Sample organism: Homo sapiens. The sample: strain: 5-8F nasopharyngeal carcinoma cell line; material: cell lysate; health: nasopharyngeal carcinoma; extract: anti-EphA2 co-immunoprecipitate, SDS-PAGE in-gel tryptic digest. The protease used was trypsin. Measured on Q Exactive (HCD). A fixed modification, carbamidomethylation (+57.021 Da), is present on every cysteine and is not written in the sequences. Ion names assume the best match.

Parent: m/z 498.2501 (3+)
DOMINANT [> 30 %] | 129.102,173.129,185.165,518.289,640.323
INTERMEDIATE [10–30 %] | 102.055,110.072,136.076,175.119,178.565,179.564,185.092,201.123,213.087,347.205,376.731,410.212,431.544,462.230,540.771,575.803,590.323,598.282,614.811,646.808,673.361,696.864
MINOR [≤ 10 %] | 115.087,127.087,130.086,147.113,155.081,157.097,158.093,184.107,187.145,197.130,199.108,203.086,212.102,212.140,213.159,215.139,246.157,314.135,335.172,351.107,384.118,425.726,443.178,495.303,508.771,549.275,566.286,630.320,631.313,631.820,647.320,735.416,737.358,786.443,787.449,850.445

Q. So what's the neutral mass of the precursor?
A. Computed: 1491.728 Da. Method: (m/z − 1.00728) × 3.

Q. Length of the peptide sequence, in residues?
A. The peptide has 13 residues.

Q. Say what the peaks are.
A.
m/z 175.12: y1 +R
m/z 246.16: y2 +A
m/z 347.21: y3 +T
m/z 462.23: y4 +D
m/z 590.32: y5 +K
m/z 737.36: y6 +M(ox)
m/z 850.45: y7 +L
m/z 425.73: y7 2+
m/z 540.77: y9 2+ +TE
m/z 598.28: y10 2+ +D
m/z 646.81: y11 2+ +P
m/z 431.54: y11 3+
m/z 201.12: b2 +SL
m/z 158.09: y1-NH3
m/z 673.36: y6-CH4SO
m/z 786.44: y7-CH4SO
m/z 508.77: y9-CH4SO 2+
m/z 566.29: y10-CH4SO 2+
m/z 614.81: y11-CH4SO 2+
m/z 173.13: a2
m/z 314.14: internal PDT
m/z 443.18: internal PDTE
m/z 102.06: imm. E

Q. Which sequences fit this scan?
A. {"SLPDTELM(ox)KDTAR": "99%"}